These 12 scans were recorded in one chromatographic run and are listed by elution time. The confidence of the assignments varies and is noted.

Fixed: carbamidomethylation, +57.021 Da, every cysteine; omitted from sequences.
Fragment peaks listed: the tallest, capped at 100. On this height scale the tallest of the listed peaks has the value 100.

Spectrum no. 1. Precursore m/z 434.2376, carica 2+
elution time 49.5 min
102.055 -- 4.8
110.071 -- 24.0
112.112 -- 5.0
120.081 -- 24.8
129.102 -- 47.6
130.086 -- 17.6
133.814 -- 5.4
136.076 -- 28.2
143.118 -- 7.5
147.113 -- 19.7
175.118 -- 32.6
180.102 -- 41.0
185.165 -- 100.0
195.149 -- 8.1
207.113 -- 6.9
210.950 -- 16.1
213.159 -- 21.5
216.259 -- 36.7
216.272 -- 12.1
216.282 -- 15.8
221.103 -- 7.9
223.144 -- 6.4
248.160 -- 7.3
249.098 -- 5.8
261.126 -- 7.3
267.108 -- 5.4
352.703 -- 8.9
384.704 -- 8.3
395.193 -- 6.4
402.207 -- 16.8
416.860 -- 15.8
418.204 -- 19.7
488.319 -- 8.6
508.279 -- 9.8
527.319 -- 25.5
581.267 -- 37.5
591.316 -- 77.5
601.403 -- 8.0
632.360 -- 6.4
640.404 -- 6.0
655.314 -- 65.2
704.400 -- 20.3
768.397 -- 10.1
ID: VIM[+15.9949]LM[+15.9949]TK
Confidence: almost certain, 99%
Lower-ranked matches: nothing close
Cleavages seen: 6 of 6; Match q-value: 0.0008; Observed mass: 866.461 Da
Explained peaks: 185.165 = a2, 591.316 = y5-CH4SO, 655.314 = y5, 129.102 = y1-H2O, 213.159 = b2, 704.400 = y6-CH4SO, 147.113 = y1, 130.086 = y1-NH3, 768.397 = y6, 508.279 = y4, 352.703 = y6-CH4SO^2+, 384.704 = y6^2+, 195.149 = b2-H2O, 248.160 = y2, 395.193 = y3

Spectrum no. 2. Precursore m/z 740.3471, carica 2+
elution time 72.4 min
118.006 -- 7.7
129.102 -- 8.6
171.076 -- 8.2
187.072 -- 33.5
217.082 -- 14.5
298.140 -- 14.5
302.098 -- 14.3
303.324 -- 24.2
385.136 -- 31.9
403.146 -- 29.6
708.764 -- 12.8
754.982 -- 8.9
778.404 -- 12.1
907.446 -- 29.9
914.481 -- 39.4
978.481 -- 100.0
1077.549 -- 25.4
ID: GEDTVAEEM[+15.9949]EIIK
Confidence: almost certain, 99%
Lower-ranked matches: nothing close
Cleavages seen: 6 of 12; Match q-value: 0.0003; Observed mass: 1478.680 Da
Explained peaks: 978.481 = y8, 914.481 = y8-CH4SO, 187.072 = b2, 385.136 = b4-H2O, 907.446 = y7, 403.146 = b4, 1077.549 = y9, 217.082 = int. DT, 302.098 = b3, 778.404 = y6, 129.102 = y1-H2O

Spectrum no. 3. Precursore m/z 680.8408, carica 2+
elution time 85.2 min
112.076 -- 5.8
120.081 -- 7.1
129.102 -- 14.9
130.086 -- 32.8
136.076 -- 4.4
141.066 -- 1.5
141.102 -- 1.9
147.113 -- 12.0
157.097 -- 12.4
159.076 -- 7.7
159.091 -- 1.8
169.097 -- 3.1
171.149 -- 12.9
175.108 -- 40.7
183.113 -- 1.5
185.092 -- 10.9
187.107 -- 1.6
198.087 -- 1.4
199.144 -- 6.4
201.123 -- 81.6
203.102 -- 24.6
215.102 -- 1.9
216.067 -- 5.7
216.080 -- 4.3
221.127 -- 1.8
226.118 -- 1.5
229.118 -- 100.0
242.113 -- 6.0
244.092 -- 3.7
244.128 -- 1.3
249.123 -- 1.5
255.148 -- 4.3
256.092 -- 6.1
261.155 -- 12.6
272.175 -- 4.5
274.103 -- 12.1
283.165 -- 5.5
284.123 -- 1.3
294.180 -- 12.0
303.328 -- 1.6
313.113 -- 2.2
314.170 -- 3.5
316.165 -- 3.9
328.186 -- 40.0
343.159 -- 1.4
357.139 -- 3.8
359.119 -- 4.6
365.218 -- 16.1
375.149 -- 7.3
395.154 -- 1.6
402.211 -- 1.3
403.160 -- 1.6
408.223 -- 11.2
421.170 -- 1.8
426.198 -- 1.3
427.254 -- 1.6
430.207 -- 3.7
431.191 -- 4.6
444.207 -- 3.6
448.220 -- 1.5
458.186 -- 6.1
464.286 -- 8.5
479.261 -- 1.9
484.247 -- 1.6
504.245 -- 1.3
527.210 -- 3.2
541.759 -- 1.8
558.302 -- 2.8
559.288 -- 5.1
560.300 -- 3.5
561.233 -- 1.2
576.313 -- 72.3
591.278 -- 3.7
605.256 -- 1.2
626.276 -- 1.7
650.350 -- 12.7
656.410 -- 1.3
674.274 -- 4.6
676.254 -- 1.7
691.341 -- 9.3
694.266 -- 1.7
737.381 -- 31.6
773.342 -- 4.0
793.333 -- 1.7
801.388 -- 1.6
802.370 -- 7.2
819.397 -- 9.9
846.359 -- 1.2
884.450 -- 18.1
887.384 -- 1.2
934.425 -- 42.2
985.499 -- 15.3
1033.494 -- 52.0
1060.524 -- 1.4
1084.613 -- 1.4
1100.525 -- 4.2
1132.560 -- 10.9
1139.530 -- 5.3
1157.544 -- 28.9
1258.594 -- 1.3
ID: DLVVDQDPAFNK
Confidence: almost certain, 99%
Lower-ranked matches: nothing close
Cleavages seen: 10 of 11; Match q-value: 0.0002; Observed mass: 1359.667 Da
Explained peaks: 229.118 = b2, 201.123 = a2, 576.313 = y5, 1033.494 = y9, 934.425 = y8, 328.186 = b3, 130.086 = y1-NH3, 129.102 = y1-H2O, 171.149 = int. VV-CO, 261.155 = y2, 147.113 = y1, 408.223 = y3, 1132.560 = y10, 819.397 = y7, 691.341 = y6, 802.370 = y7-NH3, 120.081 = Imm-F, 199.144 = int. VV, 458.186 = int. VDQD, 559.288 = y5-NH3, 431.191 = int. DPAF, 359.119 = int. DQD, 1100.525 = b10, 316.165 = int. PAF, 430.207 = int. PAFN, 244.092 = int. DQ, 314.170 = int. VVD, 169.097 = int. PA, 479.261 = y4, 141.102 = int. PA-CO, 215.102 = int. VD, 427.254 = b4, 187.107 = int. VD-CO, 801.388 = y7-H2O, 343.159 = int. VDQ, 244.128 = y2-NH3, 284.123 = int. DPA

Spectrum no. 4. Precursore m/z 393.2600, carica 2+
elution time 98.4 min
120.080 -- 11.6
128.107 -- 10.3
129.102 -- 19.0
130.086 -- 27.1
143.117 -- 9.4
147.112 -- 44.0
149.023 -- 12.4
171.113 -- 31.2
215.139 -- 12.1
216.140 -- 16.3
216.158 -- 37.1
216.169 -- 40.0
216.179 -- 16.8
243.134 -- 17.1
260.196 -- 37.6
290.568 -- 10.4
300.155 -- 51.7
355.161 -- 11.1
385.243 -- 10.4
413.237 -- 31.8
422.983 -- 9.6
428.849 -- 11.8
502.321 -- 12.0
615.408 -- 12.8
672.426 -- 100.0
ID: GLIELLK
Confidence: highly likely, 95%
Lower-ranked matches: nothing close
Cleavages seen: 5 of 6; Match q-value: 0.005; Observed mass: 784.505 Da
Explained peaks: 147.112 = y1, 260.196 = y2, 413.237 = b4, 171.113 = b2, 130.086 = y1-NH3, 129.102 = y1-H2O, 615.408 = y5, 502.321 = y4, 385.243 = a4, 143.117 = a2

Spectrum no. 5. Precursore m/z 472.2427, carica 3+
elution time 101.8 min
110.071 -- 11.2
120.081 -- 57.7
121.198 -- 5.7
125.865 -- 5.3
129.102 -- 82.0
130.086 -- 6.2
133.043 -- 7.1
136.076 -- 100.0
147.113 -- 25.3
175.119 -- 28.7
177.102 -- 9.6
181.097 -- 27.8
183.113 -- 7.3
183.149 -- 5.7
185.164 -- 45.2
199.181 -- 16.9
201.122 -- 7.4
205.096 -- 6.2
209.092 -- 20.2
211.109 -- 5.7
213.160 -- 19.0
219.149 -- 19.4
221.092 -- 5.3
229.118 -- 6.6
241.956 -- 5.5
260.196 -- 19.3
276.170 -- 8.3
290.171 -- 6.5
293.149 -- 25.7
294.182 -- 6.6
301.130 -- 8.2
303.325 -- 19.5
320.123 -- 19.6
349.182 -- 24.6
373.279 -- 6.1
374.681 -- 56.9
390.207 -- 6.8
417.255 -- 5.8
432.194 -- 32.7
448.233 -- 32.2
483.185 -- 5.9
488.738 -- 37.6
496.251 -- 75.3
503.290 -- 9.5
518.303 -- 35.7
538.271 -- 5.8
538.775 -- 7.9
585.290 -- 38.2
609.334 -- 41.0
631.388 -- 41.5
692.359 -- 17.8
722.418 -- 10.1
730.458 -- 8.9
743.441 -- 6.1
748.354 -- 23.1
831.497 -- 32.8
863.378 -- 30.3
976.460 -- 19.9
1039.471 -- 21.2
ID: EPLVLDYHCLR
Confidence: almost certain, 99%
Lower-ranked matches: nothing close
Cleavages seen: 7 of 10; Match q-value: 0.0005; Observed mass: 1413.706 Da
Explained peaks: 136.076 = Imm-Y, 374.681 = y5^2+, 585.290 = y4, 488.738 = y7^2+, 432.194 = y6^2+, 448.233 = y3, 863.378 = y6, 175.119 = y1, 293.149 = y4^2+, 748.354 = y5, 209.092 = b2-H2O, 976.460 = y7, 110.071 = Imm-H, 133.043 = Imm-C(cam), 538.271 = y8^2+

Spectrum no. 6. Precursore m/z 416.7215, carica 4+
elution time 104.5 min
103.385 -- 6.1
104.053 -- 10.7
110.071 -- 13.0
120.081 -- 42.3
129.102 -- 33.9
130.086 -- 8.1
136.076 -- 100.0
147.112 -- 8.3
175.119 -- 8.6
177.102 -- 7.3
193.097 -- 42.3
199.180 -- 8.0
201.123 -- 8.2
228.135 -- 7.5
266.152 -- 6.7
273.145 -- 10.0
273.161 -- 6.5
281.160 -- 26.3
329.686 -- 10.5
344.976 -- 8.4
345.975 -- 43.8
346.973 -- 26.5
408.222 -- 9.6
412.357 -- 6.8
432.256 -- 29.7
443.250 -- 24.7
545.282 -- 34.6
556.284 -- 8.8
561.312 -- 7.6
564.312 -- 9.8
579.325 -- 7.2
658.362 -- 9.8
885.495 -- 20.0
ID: MKDIAGYGGLIHNFK
Confidence: highly likely, 90%
Lower-ranked matches: nothing close
Cleavages seen: 5 of 14; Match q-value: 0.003; Observed mass: 1662.857 Da
Explained peaks: 136.076 = Imm-Y, 120.081 = Imm-F, 545.282 = y4, 129.102 = y1-H2O, 443.250 = y8^2+, 885.495 = y8, 110.071 = Imm-H, 104.053 = Imm-M, 329.686 = y5^2+, 273.145 = y4^2+, 658.362 = y5, 408.222 = y3, 147.112 = y1, 130.086 = y1-NH3, 228.135 = int. GGL

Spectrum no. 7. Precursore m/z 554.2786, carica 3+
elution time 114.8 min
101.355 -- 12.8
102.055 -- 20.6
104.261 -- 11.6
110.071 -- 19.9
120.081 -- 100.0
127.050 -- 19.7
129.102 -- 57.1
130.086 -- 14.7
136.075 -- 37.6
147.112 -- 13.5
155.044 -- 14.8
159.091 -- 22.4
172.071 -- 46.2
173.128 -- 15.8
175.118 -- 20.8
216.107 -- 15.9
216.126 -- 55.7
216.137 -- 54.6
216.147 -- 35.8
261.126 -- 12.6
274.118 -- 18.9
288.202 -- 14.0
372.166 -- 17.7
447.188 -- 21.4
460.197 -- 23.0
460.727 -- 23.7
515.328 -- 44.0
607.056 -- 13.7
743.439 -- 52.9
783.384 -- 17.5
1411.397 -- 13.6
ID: IM[+15.9949]GEVNEEDLNILR
Confidence: highly likely, 90%
Lower-ranked matches: nothing close
Cleavages seen: 6 of 13; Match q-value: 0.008; Observed mass: 1659.814 Da
Explained peaks: 743.439 = y6, 515.328 = y4, 447.188 = b4, 175.118 = y1, 102.055 = Imm-E, 288.202 = y2, 261.126 = b2

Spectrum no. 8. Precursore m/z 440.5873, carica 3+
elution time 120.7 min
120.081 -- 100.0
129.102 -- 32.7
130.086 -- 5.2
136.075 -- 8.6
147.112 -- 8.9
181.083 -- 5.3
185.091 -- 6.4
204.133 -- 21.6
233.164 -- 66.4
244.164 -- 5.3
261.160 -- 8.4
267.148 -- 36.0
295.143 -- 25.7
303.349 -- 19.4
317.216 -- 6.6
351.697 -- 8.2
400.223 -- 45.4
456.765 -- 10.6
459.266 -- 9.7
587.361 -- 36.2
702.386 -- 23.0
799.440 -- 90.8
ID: IFFLPDKNLGR
Confidence: almost certain, 99%
Lower-ranked matches: nothing close
Cleavages seen: 6 of 10; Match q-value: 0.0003; Observed mass: 1318.740 Da
Explained peaks: 120.081 = Imm-F, 799.440 = y7, 233.164 = a2, 400.223 = y7^2+, 587.361 = y5, 267.148 = int. FF-CO, 295.143 = int. FF, 702.386 = y6, 456.765 = y8^2+, 459.266 = y4, 261.160 = b2, 351.697 = y6^2+

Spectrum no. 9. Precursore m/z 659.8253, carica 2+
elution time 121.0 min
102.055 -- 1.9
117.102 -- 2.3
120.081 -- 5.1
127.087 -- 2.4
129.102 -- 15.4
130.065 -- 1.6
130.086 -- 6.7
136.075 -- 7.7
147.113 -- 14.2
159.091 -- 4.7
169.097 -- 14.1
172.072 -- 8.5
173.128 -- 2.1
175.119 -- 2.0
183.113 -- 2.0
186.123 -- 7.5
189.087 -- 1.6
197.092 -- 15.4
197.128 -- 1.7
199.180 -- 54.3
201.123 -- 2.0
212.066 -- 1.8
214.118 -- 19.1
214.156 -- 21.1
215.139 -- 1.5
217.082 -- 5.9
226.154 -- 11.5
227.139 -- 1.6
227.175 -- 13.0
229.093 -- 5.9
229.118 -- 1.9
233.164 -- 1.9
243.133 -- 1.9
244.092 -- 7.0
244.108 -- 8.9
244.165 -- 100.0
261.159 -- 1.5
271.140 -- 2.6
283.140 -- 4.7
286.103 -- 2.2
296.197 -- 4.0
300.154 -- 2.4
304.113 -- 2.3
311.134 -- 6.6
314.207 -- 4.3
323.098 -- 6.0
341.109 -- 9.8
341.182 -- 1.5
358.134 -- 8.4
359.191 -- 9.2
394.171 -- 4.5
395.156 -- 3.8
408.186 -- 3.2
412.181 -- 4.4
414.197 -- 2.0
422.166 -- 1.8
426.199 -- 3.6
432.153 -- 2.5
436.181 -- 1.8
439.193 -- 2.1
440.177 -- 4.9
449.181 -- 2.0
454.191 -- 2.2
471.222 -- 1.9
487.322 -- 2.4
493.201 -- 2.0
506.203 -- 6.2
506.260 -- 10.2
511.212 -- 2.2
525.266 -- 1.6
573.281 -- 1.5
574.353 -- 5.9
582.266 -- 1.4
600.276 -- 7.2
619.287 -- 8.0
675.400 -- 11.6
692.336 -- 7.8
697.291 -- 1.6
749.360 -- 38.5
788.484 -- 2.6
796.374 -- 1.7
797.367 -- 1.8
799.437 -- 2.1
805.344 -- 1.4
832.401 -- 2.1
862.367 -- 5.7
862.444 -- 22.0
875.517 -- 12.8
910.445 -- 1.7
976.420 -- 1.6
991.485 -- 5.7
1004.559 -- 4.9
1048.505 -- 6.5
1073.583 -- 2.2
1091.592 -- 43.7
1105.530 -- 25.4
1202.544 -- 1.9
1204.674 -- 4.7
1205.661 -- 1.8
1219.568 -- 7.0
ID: VNGGELGWFDPK
Confidence: almost certain, 99%
Lower-ranked matches: nothing close
Cleavages seen: 11 of 11; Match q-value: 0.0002; Observed mass: 1317.636 Da
Explained peaks: 244.165 = y2, 749.360 = y6, 1105.530 = y10, 862.444 = y7, 214.118 = b2, 197.092 = b2-NH3, 129.102 = y1-H2O, 147.113 = y1, 226.154 = y2-H2O, 506.260 = y4, 359.191 = y3, 244.108 = int. GW, 172.072 = int. NG, 358.134 = int. NGGE, 692.336 = y5, 186.123 = a2, 244.092 = int. GGE, 1219.568 = y11, 130.086 = y1-NH3, 311.134 = b4-NH3, 1048.505 = y9, 506.203 = int. GWFD, 229.093 = int. NGG, 991.485 = y8, 120.081 = Imm-F, 440.177 = b5-NH3, 159.091 = Imm-W, 271.140 = b3, 300.154 = int. GEL, 439.193 = b5-H2O, 449.181 = int. WFD, 1202.544 = y11-NH3, 102.055 = Imm-E, 243.133 = int. EL, 227.139 = y2-NH3, 341.182 = y3-H2O, 215.139 = int. EL-CO

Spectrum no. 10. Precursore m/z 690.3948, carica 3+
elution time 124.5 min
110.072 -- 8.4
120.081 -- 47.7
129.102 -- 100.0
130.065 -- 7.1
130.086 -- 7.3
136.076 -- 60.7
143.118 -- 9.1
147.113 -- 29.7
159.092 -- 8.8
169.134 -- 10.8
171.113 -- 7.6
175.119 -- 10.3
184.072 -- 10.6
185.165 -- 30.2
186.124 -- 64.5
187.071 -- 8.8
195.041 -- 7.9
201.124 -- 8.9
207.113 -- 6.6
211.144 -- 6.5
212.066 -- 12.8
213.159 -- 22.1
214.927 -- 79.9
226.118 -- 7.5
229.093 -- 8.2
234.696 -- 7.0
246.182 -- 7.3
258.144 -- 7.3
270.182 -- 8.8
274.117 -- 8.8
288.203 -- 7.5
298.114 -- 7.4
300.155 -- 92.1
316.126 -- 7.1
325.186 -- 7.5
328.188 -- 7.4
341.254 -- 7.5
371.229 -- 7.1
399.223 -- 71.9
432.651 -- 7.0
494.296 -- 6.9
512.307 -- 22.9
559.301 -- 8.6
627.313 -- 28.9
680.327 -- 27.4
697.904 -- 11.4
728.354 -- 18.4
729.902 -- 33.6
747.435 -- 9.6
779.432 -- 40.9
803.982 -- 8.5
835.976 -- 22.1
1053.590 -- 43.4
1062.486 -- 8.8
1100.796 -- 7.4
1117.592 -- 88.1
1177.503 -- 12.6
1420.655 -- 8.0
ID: ADIVIVGVGKPNLITADM[+15.9949]VK
Confidence: highly likely, 90%
Lower-ranked matches: nothing close
Cleavages seen: 9 of 19; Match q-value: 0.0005; Observed mass: 2068.163 Da
Explained peaks: 129.102 = y1-H2O, 300.155 = b3, 1117.592 = y10, 399.223 = b4, 1053.590 = y10-CH4SO, 779.432 = y15^2+, 729.902 = y14^2+, 147.113 = y1, 680.327 = y6, 512.307 = b5, 835.976 = y16^2+, 697.904 = y14-CH4SO^2+, 747.435 = y15-CH4SO^2+, 187.071 = b2, 270.182 = int. IVG, 559.301 = y10^2+, 803.982 = y16-CH4SO^2+, 325.186 = int. PNL, 328.188 = int. DIV, 130.086 = y1-NH3, 246.182 = y2, 371.229 = a4, 494.296 = b5-H2O

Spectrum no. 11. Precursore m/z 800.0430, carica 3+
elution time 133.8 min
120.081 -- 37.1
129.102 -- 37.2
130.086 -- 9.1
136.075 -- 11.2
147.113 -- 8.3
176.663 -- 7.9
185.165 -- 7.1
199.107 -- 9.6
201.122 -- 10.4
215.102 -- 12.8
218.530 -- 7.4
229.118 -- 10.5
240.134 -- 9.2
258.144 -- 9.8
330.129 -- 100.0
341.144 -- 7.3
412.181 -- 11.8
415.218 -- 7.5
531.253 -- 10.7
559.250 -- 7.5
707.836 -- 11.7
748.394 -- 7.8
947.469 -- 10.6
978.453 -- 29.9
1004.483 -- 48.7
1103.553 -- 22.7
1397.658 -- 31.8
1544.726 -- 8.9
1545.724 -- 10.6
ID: VDDLPENAFYMVGDLDEAKEK
Confidence: highly likely, 90%
Lower-ranked matches: nothing close
Cleavages seen: 9 of 20; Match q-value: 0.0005; Observed mass: 2397.107 Da
Explained peaks: 330.129 = b3, 1004.483 = y9, 129.102 = y1-H2O, 120.081 = Imm-F, 1397.658 = y12, 978.453 = y17^2+, 1103.553 = y10, 215.102 = b2, 412.181 = int. PENA, 136.075 = Imm-Y, 1545.724 = y13 isotope, 947.469 = y8, 229.118 = int. DL, 201.122 = int. DL-CO, 258.144 = y2-H2O, 130.086 = y1-NH3, 1544.726 = y13, 147.113 = y1, 559.250 = int. PENAF, 341.144 = int. PEN

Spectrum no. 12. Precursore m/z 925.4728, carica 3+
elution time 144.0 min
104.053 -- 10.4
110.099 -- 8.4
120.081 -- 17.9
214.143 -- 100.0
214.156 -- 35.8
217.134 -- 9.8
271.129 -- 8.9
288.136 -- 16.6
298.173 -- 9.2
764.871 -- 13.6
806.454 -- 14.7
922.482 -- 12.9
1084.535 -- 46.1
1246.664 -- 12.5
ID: VGMIFQKPTPFPM[+15.9949]SIYDNIAYGLR
Confidence: about even, 60%
Lower-ranked matches: nothing close
Observed mass: 2773.397 Da
Explained peaks: 1084.535 = y9, 120.081 = Imm-F, 288.136 = b3, 806.454 = y7, 764.871 = y13^2+, 1246.664 = b11, 104.053 = Imm-M

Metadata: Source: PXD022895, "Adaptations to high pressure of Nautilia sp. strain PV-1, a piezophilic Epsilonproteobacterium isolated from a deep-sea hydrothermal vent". This one is from Nautilia sp. PV-1. For digestion, trypsin was used. MS/MS acquired on Q Exactive HF.